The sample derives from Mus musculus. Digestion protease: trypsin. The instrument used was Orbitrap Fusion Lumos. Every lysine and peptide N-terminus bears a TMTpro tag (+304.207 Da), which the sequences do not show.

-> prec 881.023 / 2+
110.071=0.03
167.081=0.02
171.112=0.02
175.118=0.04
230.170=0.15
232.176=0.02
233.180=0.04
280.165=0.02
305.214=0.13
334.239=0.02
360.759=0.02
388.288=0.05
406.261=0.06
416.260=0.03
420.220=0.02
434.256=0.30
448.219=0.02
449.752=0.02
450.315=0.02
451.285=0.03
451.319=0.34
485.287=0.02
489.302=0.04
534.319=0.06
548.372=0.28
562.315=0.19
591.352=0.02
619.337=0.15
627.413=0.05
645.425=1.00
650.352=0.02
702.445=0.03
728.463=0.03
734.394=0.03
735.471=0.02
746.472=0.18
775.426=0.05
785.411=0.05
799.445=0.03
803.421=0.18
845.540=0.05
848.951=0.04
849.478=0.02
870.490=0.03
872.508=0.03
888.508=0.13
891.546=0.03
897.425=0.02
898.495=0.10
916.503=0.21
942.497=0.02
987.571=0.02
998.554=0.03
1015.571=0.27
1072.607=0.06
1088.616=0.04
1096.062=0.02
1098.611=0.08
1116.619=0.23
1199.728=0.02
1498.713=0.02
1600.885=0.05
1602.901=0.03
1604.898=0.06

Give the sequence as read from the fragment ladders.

The precursor's neutral mass is 1760.031 Da, given m/z 881.023 and charge 2+.

The y-ion series, read from the C-terminus, with a start of 19.018 (water plus a proton):
y1 451.319: +432.301 = K(+304.21)
y2 548.372: +97.053 = P
y3 645.425: +97.053 = P
y4 746.472: +101.047 = T
y5 845.540: +99.068 = V
y(n) 1199.728: +354.188 = a gap (residues unknown)
Gap between the last y ion and the whole peptide (MH+): 561.31 = perhaps A + W, or E + Q, after taking off the terminal +304.21 (order unknown)

Here is the b series, read from the N-terminus and starting from a proton (1.007):
b1 434.256: +433.249 = E with the terminal +304.21
b2 562.315: +128.059 = Q
b3 619.337: +57.022 = G
b5 803.421: +184.084 = perhaps P + S (order unknown)
b6 916.503: +113.082 = L/I
b7 1015.571: +99.068 = V
b8 1116.619: +101.048 = T
How far from the last b ion to MH+ minus water? 626.41 = a gap (residues unknown)

That gives EQG{184.084}LVTPPK; these steps do not settle the rest. L is written for L/I.

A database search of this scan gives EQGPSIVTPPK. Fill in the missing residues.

184.084 Da is PS, whose residues add up to 184.085.
Calculated mass 1760.033 Da; observed 1760.031 Da.

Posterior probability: 99%
Assignments: {"intact tag": 305.214, "a1": 406.261, "b1": 434.256, "y1": 451.319, "a2": 534.319, "y2": 548.372, "b2": 562.315, "b3": 619.337, "y3-H2O": 627.413, "y3": 645.425, "y4-H2O": 728.463, "y4": 746.472, "a5": 775.426, "b5-H2O": 785.411, "b5": 803.421, "y5": 845.540, "prec-NH3++": 872.508, "a6": 888.508, "b6-H2O": 898.495, "b6": 916.503, "a7": 987.571, "b7-NH3": 998.554, "b7": 1015.571, "b8-H2O": 1098.611, "b8": 1116.619, "y9": 1199.728}